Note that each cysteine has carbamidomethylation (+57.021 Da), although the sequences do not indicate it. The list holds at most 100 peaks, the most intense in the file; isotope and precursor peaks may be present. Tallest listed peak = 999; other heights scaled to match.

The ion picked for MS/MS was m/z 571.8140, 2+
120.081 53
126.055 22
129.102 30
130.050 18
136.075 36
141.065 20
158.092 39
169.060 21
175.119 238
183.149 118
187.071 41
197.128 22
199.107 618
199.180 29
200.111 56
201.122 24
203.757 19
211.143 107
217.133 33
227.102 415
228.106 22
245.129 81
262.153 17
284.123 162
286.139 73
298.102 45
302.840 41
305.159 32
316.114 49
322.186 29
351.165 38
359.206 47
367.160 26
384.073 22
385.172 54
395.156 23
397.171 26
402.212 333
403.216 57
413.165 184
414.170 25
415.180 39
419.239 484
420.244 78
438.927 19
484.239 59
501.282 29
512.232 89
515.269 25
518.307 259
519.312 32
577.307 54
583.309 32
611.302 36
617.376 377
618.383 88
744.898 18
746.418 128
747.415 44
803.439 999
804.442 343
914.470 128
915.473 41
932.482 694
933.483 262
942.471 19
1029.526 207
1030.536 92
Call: IPEGEVVPFR (confidence 99%)
Precursor mass error: +0.3 ppm
Protein: Na(+)-translocating NADH-quinone reductase subunit F (nqrF, B4EUT9)
Organism: Proteus mirabilis
Peak identities: 175.119 y1 +R, 322.186 y2 +F, 419.239 y3 +P, 518.307 y4 +V, 617.376 y5 +V, 746.418 y6 +E, 803.439 y7 +G, 932.482 y8 +E, 1029.526 y9 +P, 515.269 y9++, 211.143 b2 +IP, 158.092 y1-NH3, 305.159 y2-NH3, 402.212 y3-NH3, 501.282 y4-NH3, 914.470 y8-H2O, 183.149 a2, 169.060 int EG-H2O, 187.071 int EG, 197.128 int VP, 199.107 int PE-CO, 217.133 int PF-CO, 227.102 int PE, 245.129 int PF, 284.123 int PEG, 286.139 int GEV, 298.102 int EGE-H2O, 316.114 int EGE, 413.165 int PEGE, 415.180 int EGEV, 512.232 int PEGEV, 611.302 int PEGEVV, 120.081 imm. F, 200.111 int PE-CO isotope, 228.106 int PE isotope, 403.216 y3-NH3 isotope, 414.170 int PEGE isotope, 420.244 y3 isotope, 519.312 y4 isotope, 618.383 y5 isotope, 747.415 y6 isotope, 804.442 y7 isotope, 915.473 y8-H2O isotope, 933.483 y8 isotope, 1030.536 y9 isotope

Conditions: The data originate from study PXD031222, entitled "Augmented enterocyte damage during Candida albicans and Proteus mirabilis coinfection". The study covers Candida albicans and Proteus mirabilis HI4320. Recorded for this sample: strain: HI4320; medium: KBM cell culture medium; treatment: none (unconditioned medium); time: 5 h. Protease: trypsin. Which instrument? Q Exactive HF.